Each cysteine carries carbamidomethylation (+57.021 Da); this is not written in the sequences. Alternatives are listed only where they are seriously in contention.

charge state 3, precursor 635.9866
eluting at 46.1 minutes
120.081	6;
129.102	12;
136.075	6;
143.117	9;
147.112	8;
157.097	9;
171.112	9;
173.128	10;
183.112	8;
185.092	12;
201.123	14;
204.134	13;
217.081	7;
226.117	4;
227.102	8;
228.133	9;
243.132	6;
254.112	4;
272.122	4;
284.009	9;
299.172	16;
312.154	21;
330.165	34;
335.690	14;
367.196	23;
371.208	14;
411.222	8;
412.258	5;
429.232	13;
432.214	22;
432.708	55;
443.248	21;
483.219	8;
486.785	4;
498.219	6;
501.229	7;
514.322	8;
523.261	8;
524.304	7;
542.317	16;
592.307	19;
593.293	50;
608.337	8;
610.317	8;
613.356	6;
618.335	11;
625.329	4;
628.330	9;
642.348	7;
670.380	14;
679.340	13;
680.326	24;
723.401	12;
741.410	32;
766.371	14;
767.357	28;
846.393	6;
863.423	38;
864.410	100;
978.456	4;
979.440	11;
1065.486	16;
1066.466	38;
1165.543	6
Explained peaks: y1 +K at 147.112 | y2 +G at 204.134 | y3 +Y at 367.196 | y5 +PQ[Deamidated] at 593.293 | y6 +S at 680.326 | y7 +S at 767.357 | y8 +P at 864.410 | y8++ at 432.708 | y9 +D at 979.440 | y10 +S at 1066.466 | y11 +V at 1165.543 | b2 +LS at 201.123 | b3 +E at 330.165 | b4 +L at 443.248 | b5 +V at 542.317 | b6 +Q at 670.380 | b7 +A at 741.410 | y1-H2O at 129.102 | y8-H2O at 846.393 | b2-H2O at 183.112 | b3-H2O at 312.154 | b5-H2O at 524.304 | b7-H2O at 723.401 | a2 at 173.128 | a5 at 514.322 | int. AV-CO at 143.117 | int. PS-CO at 157.097 | int. AV at 171.112 | int. PS at 185.092 | int. SE at 217.081 | int. PQ[Deamidated] at 227.102 | int. VQ at 228.133 | int. EL at 243.132 | int. PSS-H2O at 254.112 | int. PSS at 272.122 | int. VQA at 299.172 | int. LVQA at 412.258 | int. SELV at 429.232 | int. PSSPQ[Deamidated] at 498.219 | imm. Y at 136.075
Leading candidate: LSELVQAVSDPSSPQ[Deamidated]YGK (almost certain, 99%)
Mods: deamidation on Q15
Formula: C83H132N20O31
Calculated monoisotopic mass: 1904.9367 Da
Precursor mass error: +0.6 ppm
Backbone bonds with an ion: 15 of 17
Order taken from the database: L1-S2, P14-Q15

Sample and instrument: The sample derives from Homo sapiens. enzyme=trypsin. The fragments were produced by HCD.